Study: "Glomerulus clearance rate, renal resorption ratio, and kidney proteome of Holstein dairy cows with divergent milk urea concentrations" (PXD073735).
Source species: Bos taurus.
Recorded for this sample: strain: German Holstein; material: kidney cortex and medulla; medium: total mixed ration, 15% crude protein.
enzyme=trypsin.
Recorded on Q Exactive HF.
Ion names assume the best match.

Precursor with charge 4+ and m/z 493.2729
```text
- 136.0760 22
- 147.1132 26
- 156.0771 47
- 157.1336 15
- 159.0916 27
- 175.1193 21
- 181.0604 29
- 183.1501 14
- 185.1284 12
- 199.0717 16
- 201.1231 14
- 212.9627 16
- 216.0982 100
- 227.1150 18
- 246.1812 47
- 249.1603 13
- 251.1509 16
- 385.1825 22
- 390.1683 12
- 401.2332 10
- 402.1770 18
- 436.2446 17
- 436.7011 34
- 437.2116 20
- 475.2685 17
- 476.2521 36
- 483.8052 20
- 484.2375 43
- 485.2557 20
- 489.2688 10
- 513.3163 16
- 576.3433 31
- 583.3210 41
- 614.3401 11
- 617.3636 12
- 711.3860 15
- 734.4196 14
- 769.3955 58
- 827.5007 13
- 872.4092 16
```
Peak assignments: 147.1132 (y1), 246.1812 (y2), 489.2688 (y4), 617.3636 (y5), 827.5007 (y7), 576.3433 (y10²⁺), 390.1683 (b3)
Assignment: M[+15.9949]EIATKEPLNPIKQDVK (90%)
Modified residues: oxidation on M1
Calculated mass: 1969.0554 Da
Explained intensity: 16%
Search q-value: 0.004
Protein: inorganic diphosphatase (PPA2, A0A3Q1LXA8)
Location: 114-130
Order taken from the database: M1-I3, A4-E7, P8-N10, P11-I12, Q14-D15